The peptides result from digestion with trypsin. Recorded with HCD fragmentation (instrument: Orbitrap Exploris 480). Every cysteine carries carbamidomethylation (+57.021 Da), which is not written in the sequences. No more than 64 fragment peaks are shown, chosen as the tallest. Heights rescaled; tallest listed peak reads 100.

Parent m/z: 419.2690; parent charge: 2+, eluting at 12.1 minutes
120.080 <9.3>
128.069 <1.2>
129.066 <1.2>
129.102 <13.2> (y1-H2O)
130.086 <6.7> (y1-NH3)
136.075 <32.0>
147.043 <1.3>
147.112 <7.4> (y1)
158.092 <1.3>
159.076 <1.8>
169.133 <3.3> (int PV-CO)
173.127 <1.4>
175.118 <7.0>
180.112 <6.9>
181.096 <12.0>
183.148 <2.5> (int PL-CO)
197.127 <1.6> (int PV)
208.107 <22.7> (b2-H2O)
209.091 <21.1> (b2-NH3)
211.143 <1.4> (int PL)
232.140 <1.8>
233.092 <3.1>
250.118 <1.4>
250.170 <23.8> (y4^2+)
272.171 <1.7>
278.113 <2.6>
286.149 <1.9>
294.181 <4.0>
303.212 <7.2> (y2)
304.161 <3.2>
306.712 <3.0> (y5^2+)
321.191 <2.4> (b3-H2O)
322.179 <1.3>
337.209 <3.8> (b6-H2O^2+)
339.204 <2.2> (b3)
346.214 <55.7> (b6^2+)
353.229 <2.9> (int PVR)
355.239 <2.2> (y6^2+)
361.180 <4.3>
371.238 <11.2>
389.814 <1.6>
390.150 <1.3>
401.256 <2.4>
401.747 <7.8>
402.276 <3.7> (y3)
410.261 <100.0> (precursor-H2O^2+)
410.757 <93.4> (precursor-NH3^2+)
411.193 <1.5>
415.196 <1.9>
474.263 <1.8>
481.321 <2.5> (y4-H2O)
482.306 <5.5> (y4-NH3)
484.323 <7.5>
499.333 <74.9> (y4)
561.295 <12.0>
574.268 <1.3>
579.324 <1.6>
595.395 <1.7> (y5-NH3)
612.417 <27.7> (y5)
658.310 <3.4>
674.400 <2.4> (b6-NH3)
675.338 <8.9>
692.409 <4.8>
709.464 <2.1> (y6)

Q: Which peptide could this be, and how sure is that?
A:
- QPLPVRK [high, 99%]

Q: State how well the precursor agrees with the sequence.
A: Theoretical m/z 419.2689; mass error +0.3 ppm.

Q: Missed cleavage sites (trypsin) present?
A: 1, namely after R6.